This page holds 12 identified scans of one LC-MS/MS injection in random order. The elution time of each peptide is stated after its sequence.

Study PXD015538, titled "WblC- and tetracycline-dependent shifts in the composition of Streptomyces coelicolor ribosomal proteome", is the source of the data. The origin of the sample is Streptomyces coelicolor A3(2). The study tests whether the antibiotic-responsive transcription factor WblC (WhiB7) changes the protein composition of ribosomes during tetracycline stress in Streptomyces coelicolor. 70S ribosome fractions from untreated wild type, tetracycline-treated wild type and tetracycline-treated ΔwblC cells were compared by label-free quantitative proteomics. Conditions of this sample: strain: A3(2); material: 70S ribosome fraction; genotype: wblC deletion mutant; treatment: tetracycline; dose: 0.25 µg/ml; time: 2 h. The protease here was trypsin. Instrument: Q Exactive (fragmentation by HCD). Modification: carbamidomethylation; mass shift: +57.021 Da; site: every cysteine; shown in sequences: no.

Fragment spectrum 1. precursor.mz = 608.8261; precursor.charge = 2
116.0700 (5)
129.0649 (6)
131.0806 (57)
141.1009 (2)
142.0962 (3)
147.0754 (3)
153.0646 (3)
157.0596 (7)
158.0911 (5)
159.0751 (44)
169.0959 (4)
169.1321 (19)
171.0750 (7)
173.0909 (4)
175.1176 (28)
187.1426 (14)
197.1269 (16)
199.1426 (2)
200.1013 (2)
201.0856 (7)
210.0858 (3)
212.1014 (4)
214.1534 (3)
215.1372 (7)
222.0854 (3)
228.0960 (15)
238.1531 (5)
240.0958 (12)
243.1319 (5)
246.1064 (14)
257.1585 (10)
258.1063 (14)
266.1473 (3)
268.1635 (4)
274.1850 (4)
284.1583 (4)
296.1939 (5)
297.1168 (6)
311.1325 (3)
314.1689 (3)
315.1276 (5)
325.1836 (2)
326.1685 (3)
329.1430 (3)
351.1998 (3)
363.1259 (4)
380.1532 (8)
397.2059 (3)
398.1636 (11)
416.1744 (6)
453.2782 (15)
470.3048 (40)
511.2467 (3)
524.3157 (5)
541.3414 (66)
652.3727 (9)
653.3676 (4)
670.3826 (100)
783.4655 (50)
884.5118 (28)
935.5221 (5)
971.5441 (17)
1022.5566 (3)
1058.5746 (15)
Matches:
#1 SASSTIEAPVVR (firm, 99%)
Interpreted peaks: {"a2": 131.0806, "internal AP-CO": 141.1009, "y1-NH3": 158.0911, "b2": 159.0751, "internal AP": 169.0959, "internal PV-CO": 169.1321, "internal EA-CO": 173.0909, "y1": 175.1176, "internal TI-CO": 187.1426, "internal PV": 197.1269, "internal VV": 199.1426, "internal EA": 201.0856, "internal TI": 215.1372, "b3-H2O": 228.0960, "internal IE": 243.1319, "b3": 246.1064, "y2-NH3": 257.1585, "internal APV": 268.1635, "y2": 274.1850, "internal PVV": 296.1939, "internal IEA": 314.1689, "b4-H2O": 315.1276, "internal EAPV": 397.2059, "b5-H2O": 416.1744, "y4-NH3": 453.2782, "y4": 470.3048, "y5-NH3": 524.3157, "y5": 541.3414, "y6-H2O": 652.3727, "y6": 670.3826, "y7": 783.4655, "y8": 884.5118, "y9": 971.5441, "y10": 1058.5746}
Elution time: 30.3 minutes

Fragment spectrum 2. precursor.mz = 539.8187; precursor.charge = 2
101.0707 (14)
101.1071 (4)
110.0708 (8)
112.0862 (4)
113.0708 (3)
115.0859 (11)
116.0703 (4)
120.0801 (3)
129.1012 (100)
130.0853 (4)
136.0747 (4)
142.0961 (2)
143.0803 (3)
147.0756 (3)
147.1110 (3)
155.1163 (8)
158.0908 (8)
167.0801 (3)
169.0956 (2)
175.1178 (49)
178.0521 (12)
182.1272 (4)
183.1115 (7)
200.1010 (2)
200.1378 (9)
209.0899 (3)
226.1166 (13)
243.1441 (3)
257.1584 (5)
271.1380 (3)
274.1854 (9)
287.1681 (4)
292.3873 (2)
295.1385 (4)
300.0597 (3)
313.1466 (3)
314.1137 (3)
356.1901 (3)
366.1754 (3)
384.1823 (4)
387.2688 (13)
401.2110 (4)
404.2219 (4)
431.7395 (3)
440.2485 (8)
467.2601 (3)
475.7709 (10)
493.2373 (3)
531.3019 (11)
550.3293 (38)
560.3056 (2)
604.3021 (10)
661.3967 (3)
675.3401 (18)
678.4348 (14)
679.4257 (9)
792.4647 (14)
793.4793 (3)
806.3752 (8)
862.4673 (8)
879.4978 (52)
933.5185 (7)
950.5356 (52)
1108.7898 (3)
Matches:
#1 KASNKYIVR (firm, 99%)
Interpreted peaks: {"a1": 101.1071, "Imm-R-NH3": 112.0862, "Imm-Y": 136.0747, "y1-NH3": 158.0908, "y1": 175.1178, "b2-H2O": 182.1272, "b2-NH3": 183.1115, "b2": 200.1378, "internal NK": 243.1441, "y2-NH3": 257.1584, "y2": 274.1854, "b3": 287.1681, "b4-NH3": 384.1823, "y3": 387.2688, "b4": 401.2110, "y7-NH3(2+)": 431.7395, "y7(2+)": 440.2485, "y8-NH3(2+)": 467.2601, "y8(2+)": 475.7709, "internal SNKY": 493.2373, "p-NH3(2+)": 531.3019, "y4": 550.3293, "y5-NH3": 661.3967, "b6-NH3": 675.3401, "y6": 792.4647, "y7-NH3": 862.4673, "y7": 879.4978, "y8": 950.5356}
Elution time: 10.0 minutes

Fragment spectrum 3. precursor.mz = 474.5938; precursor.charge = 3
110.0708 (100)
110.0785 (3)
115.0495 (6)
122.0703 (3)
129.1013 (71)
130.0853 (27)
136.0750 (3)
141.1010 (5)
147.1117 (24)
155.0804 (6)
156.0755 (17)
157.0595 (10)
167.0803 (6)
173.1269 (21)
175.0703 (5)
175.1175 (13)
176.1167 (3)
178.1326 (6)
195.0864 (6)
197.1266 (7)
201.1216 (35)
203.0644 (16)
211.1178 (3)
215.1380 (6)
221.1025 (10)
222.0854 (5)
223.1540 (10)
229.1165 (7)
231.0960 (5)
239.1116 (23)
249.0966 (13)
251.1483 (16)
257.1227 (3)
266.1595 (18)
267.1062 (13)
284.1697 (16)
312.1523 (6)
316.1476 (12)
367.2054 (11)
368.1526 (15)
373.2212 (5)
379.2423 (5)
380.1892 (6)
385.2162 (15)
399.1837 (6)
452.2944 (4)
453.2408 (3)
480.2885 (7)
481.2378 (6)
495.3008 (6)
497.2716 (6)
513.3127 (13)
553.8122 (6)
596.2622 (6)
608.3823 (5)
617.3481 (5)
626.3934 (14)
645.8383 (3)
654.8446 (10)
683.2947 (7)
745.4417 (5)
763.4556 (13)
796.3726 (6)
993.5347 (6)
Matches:
#1 ISDLTEHLKTHK (firm, 99%)
Interpreted peaks: {"Imm-H": 110.0708, "y1-H2O": 129.1013, "y1-NH3": 130.0853, "y1": 147.1117, "a2": 173.1269, "internal SD-CO": 175.0703, "internal LT-H2O": 197.1266, "b2": 201.1216, "internal SD": 203.0644, "internal TH-CO": 211.1178, "internal LT": 215.1380, "internal TH-H2O": 221.1025, "internal HL-CO": 223.1540, "internal DL": 229.1165, "internal TE": 231.0960, "internal TH": 239.1116, "internal EH-H2O": 249.0966, "internal HL": 251.1483, "y2-H2O": 266.1595, "internal EH": 267.1062, "y2": 284.1697, "b3": 316.1476, "y3-H2O": 367.2054, "internal TEH": 368.1526, "y6-H2O(2+)": 373.2212, "internal HLK": 379.2423, "internal EHL": 380.1892, "y3": 385.2162, "internal HLKT": 480.2885, "internal LTEH": 481.2378, "y4-H2O": 495.3008, "y8(2+)": 497.2716, "y4": 513.3127, "y9(2+)": 553.8122, "y5-H2O": 608.3823, "y5": 626.3934, "y11-H2O(2+)": 645.8383, "y11(2+)": 654.8446, "y6-H2O": 745.4417, "y6": 763.4556, "b7": 796.3726, "y8": 993.5347}
Elution time: 17.5 minutes

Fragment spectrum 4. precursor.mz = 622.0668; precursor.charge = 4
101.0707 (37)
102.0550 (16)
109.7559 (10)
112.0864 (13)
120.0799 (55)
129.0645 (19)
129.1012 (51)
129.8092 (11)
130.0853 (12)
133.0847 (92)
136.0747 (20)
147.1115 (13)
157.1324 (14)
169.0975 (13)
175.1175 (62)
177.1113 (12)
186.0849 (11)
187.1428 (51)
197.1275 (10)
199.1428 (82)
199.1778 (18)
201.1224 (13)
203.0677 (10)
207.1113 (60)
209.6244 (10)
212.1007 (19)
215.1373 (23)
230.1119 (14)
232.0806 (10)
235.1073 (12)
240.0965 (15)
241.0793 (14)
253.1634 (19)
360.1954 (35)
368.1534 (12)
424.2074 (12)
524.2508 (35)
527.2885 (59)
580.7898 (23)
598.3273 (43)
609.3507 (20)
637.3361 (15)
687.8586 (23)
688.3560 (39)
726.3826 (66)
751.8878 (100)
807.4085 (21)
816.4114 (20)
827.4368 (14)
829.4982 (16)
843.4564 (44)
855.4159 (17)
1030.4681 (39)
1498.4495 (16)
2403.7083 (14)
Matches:
#1 LRQEAQEQGATLIAEMRAEGQR (firm, 99%)
Interpreted peaks: {"Imm-Q": 101.0707, "Imm-E": 102.0550, "Imm-R-NH3": 112.0864, "y1": 175.1175, "internal GAT-H2O": 212.1007, "internal GAT": 230.1119, "b2-NH3": 253.1634, "y3": 360.1954, "y7(2+)": 424.2074, "y9(2+)": 524.2508, "b4": 527.2885, "y10(2+)": 580.7898, "b5": 598.3273, "y11(2+)": 637.3361, "y12(2+)": 687.8586, "b6": 726.3826, "y14(2+)": 751.8878, "y15-NH3(2+)": 807.4085, "b7": 855.4159, "y9-NH3": 1030.4681}
Elution time: 51.0 minutes

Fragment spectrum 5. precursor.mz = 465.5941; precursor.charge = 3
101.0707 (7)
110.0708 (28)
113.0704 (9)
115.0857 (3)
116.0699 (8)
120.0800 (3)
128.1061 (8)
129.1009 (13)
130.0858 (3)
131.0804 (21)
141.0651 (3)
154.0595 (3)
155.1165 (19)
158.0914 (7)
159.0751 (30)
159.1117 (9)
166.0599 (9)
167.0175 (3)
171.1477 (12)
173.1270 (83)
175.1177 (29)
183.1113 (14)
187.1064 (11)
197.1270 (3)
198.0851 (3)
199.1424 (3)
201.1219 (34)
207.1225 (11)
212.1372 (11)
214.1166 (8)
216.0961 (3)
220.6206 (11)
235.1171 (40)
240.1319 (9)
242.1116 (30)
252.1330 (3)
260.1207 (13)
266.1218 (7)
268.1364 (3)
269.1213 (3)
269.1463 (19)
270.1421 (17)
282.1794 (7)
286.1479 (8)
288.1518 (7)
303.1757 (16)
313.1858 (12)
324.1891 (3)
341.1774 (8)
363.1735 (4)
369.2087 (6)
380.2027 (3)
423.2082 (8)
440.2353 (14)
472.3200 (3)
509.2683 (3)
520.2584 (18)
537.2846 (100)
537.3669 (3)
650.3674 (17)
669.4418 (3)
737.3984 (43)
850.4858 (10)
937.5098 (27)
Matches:
#1 TGTVVSLSLPHQR (firm, 99%)
Interpreted peaks: {"Imm-Q": 101.0707, "Imm-H": 110.0708, "a2": 131.0804, "b2-H2O": 141.0651, "y1-NH3": 158.0914, "b2": 159.0751, "internal VS-CO": 159.1117, "internal VV-CO": 171.1477, "internal TV-CO": 173.1270, "y1": 175.1177, "internal TV-H2O": 183.1113, "internal VS": 187.1064, "internal VV": 199.1424, "internal TV": 201.1219, "internal PH-CO": 207.1225, "y3(2+)": 220.6206, "internal PH": 235.1171, "b3-H2O": 242.1116, "b3": 260.1207, "internal HQ": 266.1218, "y4(2+)": 269.1463, "internal SLS-H2O": 270.1421, "y2-NH3": 286.1479, "internal SLS": 288.1518, "y2": 303.1757, "b4-H2O": 341.1774, "internal PHQ": 363.1735, "y6(2+)": 369.2087, "y3-NH3": 423.2082, "y3": 440.2353, "y4-NH3": 520.2584, "y4": 537.2846, "y5": 650.3674, "y6": 737.3984, "y7": 850.4858, "y8": 937.5098}
Elution time: 45.8 minutes

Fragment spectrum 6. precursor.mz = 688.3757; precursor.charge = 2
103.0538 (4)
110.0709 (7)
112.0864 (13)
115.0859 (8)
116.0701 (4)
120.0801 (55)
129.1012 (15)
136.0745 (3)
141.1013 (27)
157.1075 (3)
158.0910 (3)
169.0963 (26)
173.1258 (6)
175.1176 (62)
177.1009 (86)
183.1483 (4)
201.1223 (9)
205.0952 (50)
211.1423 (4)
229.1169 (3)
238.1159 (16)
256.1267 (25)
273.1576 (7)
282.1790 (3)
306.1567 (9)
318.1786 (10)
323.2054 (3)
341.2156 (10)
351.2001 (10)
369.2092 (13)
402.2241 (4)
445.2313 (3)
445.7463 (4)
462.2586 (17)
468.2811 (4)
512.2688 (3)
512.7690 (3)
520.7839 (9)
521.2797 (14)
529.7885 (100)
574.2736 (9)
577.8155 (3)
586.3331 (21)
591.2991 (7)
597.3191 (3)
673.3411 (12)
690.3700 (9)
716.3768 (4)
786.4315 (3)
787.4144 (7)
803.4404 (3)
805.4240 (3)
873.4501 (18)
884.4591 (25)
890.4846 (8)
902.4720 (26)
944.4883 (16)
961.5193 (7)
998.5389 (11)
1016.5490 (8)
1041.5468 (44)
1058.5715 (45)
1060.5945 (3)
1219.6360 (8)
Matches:
#1 GFLPASLVEMRR (firm, 99%)
Interpreted peaks: {"Imm-R-NH3": 112.0864, "Imm-F": 120.0801, "internal PA-CO": 141.1013, "y1-H2O": 157.1075, "y1-NH3": 158.0910, "internal PA": 169.0963, "internal SL-CO": 173.1258, "y1": 175.1176, "a2": 177.1009, "internal LP-CO": 183.1483, "internal SL": 201.1223, "b2": 205.0952, "internal LP": 211.1423, "internal VE": 229.1169, "internal PAS-H2O": 238.1159, "internal PAS": 256.1267, "internal LPA": 282.1790, "b3": 318.1786, "internal LPAS": 369.2092, "y6(2+)": 402.2241, "y3-NH3": 445.2313, "y7(2+)": 445.7463, "y3": 462.2586, "internal PASLV": 468.2811, "y9-H2O(2+)": 520.7839, "y9-NH3(2+)": 521.2797, "y9(2+)": 529.7885, "y4-NH3": 574.2736, "y10-NH3(2+)": 577.8155, "y10(2+)": 586.3331, "y4": 591.2991, "internal PASLVE": 597.3191, "y5-NH3": 673.3411, "y5": 690.3700, "y6-NH3": 786.4315, "y6": 803.4404, "y7-NH3": 873.4501, "y7": 890.4846, "y8-NH3": 944.4883, "y8": 961.5193, "y9-NH3": 1041.5468, "y9": 1058.5715}
Elution time: 72.3 minutes

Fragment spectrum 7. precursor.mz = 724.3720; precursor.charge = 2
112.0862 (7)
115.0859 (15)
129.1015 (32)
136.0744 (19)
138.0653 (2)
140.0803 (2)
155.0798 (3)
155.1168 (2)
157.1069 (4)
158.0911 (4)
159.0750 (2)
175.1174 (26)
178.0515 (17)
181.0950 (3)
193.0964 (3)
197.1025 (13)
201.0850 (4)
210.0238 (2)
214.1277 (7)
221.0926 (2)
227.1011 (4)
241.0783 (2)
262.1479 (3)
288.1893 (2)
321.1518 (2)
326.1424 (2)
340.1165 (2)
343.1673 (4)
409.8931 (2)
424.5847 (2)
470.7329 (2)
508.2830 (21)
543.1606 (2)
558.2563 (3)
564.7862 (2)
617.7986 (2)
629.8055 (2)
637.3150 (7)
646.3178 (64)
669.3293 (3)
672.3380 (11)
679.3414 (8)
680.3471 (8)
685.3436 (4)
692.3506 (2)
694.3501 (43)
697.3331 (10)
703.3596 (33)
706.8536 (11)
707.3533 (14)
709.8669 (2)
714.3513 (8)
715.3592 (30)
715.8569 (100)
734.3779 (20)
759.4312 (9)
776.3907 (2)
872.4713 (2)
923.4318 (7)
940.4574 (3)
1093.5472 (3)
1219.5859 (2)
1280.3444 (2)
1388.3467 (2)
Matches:
#1 GREQSRPELGYR (firm, 99%)
Interpreted peaks: {"Imm-R-NH3": 112.0862, "Imm-Y": 136.0744, "y1-H2O": 157.1069, "y1-NH3": 158.0911, "y1": 175.1174, "b2-NH3": 197.1025, "b2": 214.1277, "internal PE": 227.1011, "y2-NH3": 321.1518, "b3-NH3": 326.1424, "b3": 343.1673, "b8(2+)": 470.7329, "y4": 508.2830, "b5": 558.2563, "y10(2+)": 617.7986, "b11(2+)": 637.3150, "b6-NH3": 697.3331, "b6": 714.3513, "p-H2O(2+)": 715.3592, "p-NH3(2+)": 715.8569, "y6": 734.3779, "y7-H2O": 872.4713, "b8-NH3": 923.4318, "b8": 940.4574, "b10-NH3": 1093.5472}
Elution time: 12.2 minutes

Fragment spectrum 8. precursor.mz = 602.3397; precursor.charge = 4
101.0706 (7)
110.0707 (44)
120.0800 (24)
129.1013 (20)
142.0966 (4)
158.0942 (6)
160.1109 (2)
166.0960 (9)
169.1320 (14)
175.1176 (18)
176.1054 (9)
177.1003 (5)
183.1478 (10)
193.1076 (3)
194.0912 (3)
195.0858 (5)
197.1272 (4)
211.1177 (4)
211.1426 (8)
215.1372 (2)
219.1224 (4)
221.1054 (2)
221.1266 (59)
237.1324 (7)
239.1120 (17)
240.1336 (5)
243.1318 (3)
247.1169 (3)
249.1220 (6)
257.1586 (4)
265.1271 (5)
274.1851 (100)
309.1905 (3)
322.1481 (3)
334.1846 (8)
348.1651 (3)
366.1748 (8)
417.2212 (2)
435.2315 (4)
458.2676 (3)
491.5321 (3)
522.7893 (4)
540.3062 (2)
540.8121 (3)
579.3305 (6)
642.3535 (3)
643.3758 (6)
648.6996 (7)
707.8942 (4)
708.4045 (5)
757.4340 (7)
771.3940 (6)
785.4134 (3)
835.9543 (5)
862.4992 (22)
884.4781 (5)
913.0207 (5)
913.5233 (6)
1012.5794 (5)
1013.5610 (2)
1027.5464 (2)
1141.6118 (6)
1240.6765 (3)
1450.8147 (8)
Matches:
#1 TFPVHTPIVEKIELVTRGDVR (firm, 99%)
Interpreted peaks: {"Imm-H": 110.0707, "Imm-F": 120.0800, "internal PV-CO": 169.1320, "y1": 175.1176, "internal PI-CO": 183.1478, "internal PV": 197.1272, "internal HT-CO": 211.1177, "internal PI": 211.1426, "internal IE-CO": 215.1372, "a2": 221.1266, "internal VH": 237.1324, "internal HT": 239.1120, "internal IE": 243.1318, "b2": 249.1220, "y2-NH3": 257.1586, "y2": 274.1851, "internal PVH": 334.1846, "internal PVHT": 435.2315, "y8(2+)": 458.2676, "y9(2+)": 522.7893, "y19(4+)": 540.3062, "y10(2+)": 579.3305, "y11(2+)": 643.3758, "y12(2+)": 707.8942, "y13(2+)": 757.4340, "y7-NH3": 785.4134, "y15(2+)": 862.4992, "y16(2+)": 913.0207, "y16(2+) isotope": 913.5233, "y9-NH3": 1027.5464}
Elution time: 73.1 minutes

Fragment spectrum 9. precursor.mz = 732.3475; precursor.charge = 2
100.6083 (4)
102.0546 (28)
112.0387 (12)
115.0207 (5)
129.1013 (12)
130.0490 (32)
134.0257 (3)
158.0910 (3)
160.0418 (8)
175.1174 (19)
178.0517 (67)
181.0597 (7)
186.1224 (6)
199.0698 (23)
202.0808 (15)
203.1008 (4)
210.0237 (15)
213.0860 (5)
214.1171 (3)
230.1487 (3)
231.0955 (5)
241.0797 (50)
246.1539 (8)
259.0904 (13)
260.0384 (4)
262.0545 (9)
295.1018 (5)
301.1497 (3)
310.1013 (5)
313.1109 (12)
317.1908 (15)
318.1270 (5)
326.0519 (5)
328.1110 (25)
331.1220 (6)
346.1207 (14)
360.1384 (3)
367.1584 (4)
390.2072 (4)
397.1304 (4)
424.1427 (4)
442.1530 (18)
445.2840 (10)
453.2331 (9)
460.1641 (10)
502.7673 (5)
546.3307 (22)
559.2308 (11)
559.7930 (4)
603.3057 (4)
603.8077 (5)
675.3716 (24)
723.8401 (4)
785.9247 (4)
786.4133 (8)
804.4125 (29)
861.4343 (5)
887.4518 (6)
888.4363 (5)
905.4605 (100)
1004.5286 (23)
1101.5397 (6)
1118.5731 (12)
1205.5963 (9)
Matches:
#1 (+42.01)-SESNVTEETKAAR (firm, 99%)
Interpreted peaks: {"a1": 102.0546, "b1": 130.0490, "y1-NH3": 158.0910, "y1": 175.1174, "internal NV-CO": 186.1224, "internal SN": 202.0808, "internal NV": 214.1171, "internal TK": 230.1487, "a2": 231.0955, "b2-H2O": 241.0797, "y2": 246.1539, "b2": 259.0904, "internal SNV": 301.1497, "internal ESN-H2O": 313.1109, "y3": 317.1908, "a3": 318.1270, "b3-H2O": 328.1110, "internal ESN": 331.1220, "b3": 346.1207, "internal TEE": 360.1384, "b4-H2O": 442.1530, "y4": 445.2840, "y8(2+)": 453.2331, "b4": 460.1641, "y9(2+)": 502.7673, "y5": 546.3307, "b5": 559.2308, "y10(2+)": 559.7930, "y11(2+)": 603.3057, "y11(2+) isotope": 603.8077, "y6": 675.3716, "y7": 804.4125, "y8-H2O": 887.4518, "y8-NH3": 888.4363, "y8": 905.4605, "y9": 1004.5286, "y10-NH3": 1101.5397, "y10": 1118.5731, "y11": 1205.5963}
Elution time: 12.5 minutes

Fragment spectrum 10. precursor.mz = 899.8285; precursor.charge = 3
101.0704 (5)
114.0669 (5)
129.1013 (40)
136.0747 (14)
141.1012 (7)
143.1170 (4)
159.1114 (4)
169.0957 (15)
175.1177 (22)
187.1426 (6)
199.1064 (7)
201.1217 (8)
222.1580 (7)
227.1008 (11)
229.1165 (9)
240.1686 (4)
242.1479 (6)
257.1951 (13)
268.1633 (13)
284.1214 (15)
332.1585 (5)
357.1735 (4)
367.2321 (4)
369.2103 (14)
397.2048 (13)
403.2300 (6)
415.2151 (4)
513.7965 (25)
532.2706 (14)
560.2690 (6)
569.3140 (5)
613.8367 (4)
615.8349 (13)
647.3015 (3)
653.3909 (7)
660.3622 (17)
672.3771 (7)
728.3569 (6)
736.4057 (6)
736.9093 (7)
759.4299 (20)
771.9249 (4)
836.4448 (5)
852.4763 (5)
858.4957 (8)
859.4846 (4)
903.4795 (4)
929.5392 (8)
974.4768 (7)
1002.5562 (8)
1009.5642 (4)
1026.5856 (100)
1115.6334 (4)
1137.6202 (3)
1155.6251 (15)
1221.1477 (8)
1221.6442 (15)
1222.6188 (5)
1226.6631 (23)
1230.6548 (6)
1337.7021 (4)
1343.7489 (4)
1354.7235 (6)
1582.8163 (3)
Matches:
#1 KKPEGIYSVIDLQAEPAVVKELDR (firm, 99%)
Interpreted peaks: {"Imm-Q": 101.0704, "b2(2+)": 129.1013, "Imm-Y": 136.0747, "internal PA-CO": 141.1012, "internal PA": 169.0957, "y1": 175.1177, "internal PE-CO": 199.1064, "internal ID-CO": 201.1217, "internal PE": 227.1008, "internal ID": 229.1165, "b2-NH3": 240.1686, "b4(2+)": 242.1479, "b2": 257.1951, "internal PAV": 268.1633, "internal PEG": 284.1214, "internal DLQ": 357.1735, "internal PAVV": 367.2321, "internal PEGI": 397.2048, "y3": 403.2300, "internal SVID": 415.2151, "y9(2+)": 513.7965, "y4": 532.2706, "internal PEGIY": 560.2690, "y10-H2O(2+)": 569.3140, "y11(2+)": 613.8367, "b11(2+)": 615.8349, "internal PEGIYS": 647.3015, "b6": 653.3909, "y5": 660.3622, "b12(2+)": 672.3771, "b13(2+)": 736.4057, "b13(2+) isotope": 736.9093, "y6": 759.4299, "b14(2+)": 771.9249, "b15(2+)": 836.4448, "y7": 858.4957, "b8": 903.4795, "y8": 929.5392, "b9": 1002.5562, "y9-NH3": 1009.5642, "y9": 1026.5856, "b10": 1115.6334, "y10-H2O": 1137.6202, "y10": 1155.6251, "y22(2+)": 1221.1477, "y22(2+) isotope": 1221.6442, "y11": 1226.6631, "b11": 1230.6548, "y12-NH3": 1337.7021, "b12": 1343.7489, "y12": 1354.7235}
Elution time: 78.5 minutes

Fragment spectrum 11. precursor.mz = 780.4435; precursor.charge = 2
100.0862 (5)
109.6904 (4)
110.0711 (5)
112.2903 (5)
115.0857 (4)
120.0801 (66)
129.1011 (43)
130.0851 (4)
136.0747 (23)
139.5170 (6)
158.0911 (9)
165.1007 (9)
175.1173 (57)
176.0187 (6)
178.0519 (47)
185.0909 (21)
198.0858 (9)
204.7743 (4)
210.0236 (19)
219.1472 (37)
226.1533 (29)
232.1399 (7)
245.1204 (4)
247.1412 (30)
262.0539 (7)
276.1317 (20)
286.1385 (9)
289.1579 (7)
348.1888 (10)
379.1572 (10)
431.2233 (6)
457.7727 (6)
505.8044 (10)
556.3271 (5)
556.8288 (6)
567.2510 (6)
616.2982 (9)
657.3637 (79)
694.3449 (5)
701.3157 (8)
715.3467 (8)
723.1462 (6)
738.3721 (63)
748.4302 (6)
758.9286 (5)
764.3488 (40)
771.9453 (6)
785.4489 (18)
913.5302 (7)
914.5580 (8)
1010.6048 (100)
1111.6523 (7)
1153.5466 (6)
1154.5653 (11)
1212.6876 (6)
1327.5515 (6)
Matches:
#1 VFTTTPKKPNSALR (firm, 99%)
Interpreted peaks: {"Imm-F": 120.0801, "y1-NH3": 158.0911, "y1": 175.1173, "a2": 219.1472, "internal PK": 226.1533, "b2": 247.1412, "b3": 348.1888, "b4-H2O": 431.2233, "y9(2+)": 505.8044, "y10(2+)": 556.3271, "y10(2+) isotope": 556.8288, "y6": 657.3637, "y7": 785.4489, "y9": 1010.6048, "y10": 1111.6523, "y11": 1212.6876}
Elution time: 15.7 minutes

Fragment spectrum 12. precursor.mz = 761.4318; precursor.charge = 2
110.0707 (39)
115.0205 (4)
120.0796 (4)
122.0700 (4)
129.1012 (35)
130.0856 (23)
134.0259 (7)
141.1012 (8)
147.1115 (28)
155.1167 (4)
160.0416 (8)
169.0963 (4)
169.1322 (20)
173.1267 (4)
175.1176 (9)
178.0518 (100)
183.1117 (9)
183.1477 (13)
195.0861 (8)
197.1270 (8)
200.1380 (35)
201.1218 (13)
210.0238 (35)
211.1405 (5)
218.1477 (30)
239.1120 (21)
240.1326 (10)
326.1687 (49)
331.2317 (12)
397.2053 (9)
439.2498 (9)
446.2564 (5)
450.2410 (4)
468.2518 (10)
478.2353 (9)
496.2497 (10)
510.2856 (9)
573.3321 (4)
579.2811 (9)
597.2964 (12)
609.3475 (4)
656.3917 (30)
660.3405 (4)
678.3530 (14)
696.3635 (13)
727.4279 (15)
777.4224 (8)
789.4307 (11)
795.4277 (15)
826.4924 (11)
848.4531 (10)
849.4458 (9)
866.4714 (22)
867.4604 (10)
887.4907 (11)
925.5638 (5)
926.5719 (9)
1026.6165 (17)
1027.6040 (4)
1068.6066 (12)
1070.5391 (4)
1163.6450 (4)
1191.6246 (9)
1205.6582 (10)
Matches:
#1 GSLTHTVVAPIDIAK (firm, 99%)
Interpreted peaks: {"Imm-H": 110.0707, "y1-H2O": 129.1012, "y1-NH3": 130.0856, "internal AP-CO": 141.1012, "y1": 147.1115, "internal AP": 169.0963, "internal PI-CO": 183.1477, "y2-H2O": 200.1380, "y2-NH3": 201.1218, "internal PI": 211.1405, "y2": 218.1477, "internal TH": 239.1120, "b3-H2O": 240.1326, "internal PID": 326.1687, "y3": 331.2317, "internal APID": 397.2053, "internal PIDI": 439.2498, "y4": 446.2564, "a5": 468.2518, "b5-H2O": 478.2353, "b5": 496.2497, "internal PIDIA": 510.2856, "y11-H2O(2+)": 573.3321, "b6-H2O": 579.2811, "b6": 597.2964, "y6": 656.3917, "b7-H2O": 678.3530, "b7": 696.3635, "y7": 727.4279, "b8-H2O": 777.4224, "b8": 795.4277, "y8": 826.4924, "b9-H2O": 848.4531, "b9": 866.4714, "y9": 925.5638, "y10": 1026.6165, "b12": 1191.6246}
Elution time: 52.2 minutes